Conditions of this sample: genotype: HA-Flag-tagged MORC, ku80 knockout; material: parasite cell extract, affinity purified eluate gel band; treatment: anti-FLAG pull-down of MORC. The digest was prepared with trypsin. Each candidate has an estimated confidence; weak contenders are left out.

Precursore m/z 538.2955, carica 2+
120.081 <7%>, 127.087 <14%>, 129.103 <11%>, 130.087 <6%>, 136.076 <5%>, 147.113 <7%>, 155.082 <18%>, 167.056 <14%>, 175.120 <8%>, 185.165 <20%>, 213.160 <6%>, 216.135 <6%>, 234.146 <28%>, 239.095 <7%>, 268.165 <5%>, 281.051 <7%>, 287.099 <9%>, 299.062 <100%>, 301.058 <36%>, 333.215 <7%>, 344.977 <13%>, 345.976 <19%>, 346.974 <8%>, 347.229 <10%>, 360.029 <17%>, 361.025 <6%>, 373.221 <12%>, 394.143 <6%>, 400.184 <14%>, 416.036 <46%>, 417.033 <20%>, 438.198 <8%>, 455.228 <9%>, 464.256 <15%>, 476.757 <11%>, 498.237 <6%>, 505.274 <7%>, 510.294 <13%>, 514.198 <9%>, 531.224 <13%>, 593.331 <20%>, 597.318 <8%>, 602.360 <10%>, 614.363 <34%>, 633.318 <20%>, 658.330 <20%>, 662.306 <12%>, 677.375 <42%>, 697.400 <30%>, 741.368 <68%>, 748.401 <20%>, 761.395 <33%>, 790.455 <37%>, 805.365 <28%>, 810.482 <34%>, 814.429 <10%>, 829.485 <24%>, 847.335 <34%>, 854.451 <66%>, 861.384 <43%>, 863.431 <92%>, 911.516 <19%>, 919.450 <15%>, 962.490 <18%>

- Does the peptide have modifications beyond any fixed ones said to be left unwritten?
  No, there is none to report.

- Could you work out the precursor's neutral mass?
  Result 1074.576 Da; calc: (m/z − 1.00728) × 2.

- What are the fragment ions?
  147.113 y(1), 234.146 y(2), 333.215 y(3), 464.256 y(4), 748.401 y(7), 863.431 y(8), 213.160 b(2), 129.103 y(1)-H2O, 130.087 y(1)-NH3, 216.135 y(2)-H2O, 185.165 a(2)

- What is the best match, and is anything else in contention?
  IVDGNLMVSK
Chance of being right: 99%
Runners-up: none

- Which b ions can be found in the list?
  b2.